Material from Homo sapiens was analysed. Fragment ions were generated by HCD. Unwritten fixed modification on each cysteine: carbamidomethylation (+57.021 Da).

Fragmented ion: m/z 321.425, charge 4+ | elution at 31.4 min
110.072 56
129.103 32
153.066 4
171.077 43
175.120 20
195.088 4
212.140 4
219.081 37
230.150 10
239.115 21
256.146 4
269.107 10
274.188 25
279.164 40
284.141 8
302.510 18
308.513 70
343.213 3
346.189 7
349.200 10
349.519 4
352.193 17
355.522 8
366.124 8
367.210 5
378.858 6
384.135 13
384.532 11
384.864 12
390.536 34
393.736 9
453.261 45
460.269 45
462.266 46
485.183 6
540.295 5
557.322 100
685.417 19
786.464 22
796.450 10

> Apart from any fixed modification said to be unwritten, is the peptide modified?
No modifications to list.

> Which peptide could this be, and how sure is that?
LDMHTKPWVR
Probability correct: 99%
Other possibilities: none close

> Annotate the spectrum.
y4	557.322
y7^3	308.513
H immonium	110.072
y7^2	462.266
y3	460.269
y7-18^2	453.261
y4^2	279.164
y9^3	390.536
y2	274.188
y6	786.464
int HT	239.115
y1	175.120
y5	685.417
y8^3	352.193
int DMH	384.135
int MH	269.107
int TK	230.150
int HTK-18	349.200
y6^2	393.736
int PW	284.141
int DMHT	485.183
int HTK	367.210
y4-17	540.295
int TK-18	212.140
int PW-28	256.146
y5^2	343.213

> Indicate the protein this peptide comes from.
Betaine--homocysteine S-methyltransferase 1 (BHMT, Q93088), residues 335 to 344.

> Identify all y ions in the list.
y1, y2, y3, y4, y5, y6, y7, y8 and y9.